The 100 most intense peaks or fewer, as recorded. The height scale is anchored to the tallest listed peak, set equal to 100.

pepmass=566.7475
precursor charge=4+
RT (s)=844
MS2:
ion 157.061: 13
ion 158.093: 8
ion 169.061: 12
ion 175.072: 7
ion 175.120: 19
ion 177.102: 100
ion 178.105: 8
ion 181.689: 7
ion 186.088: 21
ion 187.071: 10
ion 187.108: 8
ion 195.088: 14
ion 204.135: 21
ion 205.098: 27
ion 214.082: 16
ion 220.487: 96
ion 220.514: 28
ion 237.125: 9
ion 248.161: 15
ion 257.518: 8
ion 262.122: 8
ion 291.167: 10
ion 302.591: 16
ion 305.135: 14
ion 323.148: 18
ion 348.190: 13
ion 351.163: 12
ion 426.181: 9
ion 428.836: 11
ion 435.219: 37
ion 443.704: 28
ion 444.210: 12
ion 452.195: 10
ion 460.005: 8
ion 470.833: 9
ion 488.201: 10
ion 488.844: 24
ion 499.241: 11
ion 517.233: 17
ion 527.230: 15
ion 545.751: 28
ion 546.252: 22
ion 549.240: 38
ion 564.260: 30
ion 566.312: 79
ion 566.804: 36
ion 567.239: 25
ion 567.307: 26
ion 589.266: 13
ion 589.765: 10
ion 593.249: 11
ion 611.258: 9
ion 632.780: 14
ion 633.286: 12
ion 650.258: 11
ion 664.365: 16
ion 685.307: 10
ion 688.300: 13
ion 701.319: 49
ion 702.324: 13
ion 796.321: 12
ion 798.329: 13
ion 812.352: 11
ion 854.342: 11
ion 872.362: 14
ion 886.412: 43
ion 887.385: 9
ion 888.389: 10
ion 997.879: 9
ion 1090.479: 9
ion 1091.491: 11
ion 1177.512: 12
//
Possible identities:
* GFGQHGSGSGQSSGFGQHESGSGK (confidence 0.99)
PTMs: none
Theoretical neutral mass: 2262.9638 Da
Precursor mass error: -1.3 ppm
Backbone bonds with an ion: 15 of 23
Source protein: Filaggrin-2 (FLG2, Q5D862)
Protein positions: 960-983
Species: Homo sapiens
Specificity: one end was not made by the enzyme
Peak annotations: 177.102 a2; 701.319 y7; 886.412 y9; 435.219 y5; 564.260 y6; 443.704 y9(2+); 545.751 y11(2+); 205.098 b2; 546.252 y11(2+) isotope; 186.088 int GQ; 204.135 y2; 323.148 int GQH; 517.233 y10(2+); 527.230 b5; 632.780 y13(2+); 195.088 int HG; 872.362 b10; 798.329 b9-NH3; 589.266 y12(2+); 688.300 y14-NH3(2+); 157.061 int SS-H2O; 702.324 y7 isotope; 348.190 y4; 444.210 y9(2+) isotope; 1177.512 y12; 351.163 y7(2+); 633.286 y13(2+) isotope; 854.342 b10-H2O; 499.241 a5; 812.352 y8-NH3; 1091.491 y11 isotope; 589.765 y12(2+) isotope; 291.167 y3; 1090.479 y11; 187.108 y2-NH3; 262.122 b3; 178.105 a2 isotope; 158.093 int GQ-CO; 175.072 int SS

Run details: Sample: Plasmodium falciparum 3D7. Recorded for this sample: treatment: Myc-Trap immunoprecipitation; extract: anti-Myc immunoprecipitate eluate. Digestion was done with trypsin. Mass spectrometer: Q Exactive HF. Fragmentation method: HCD.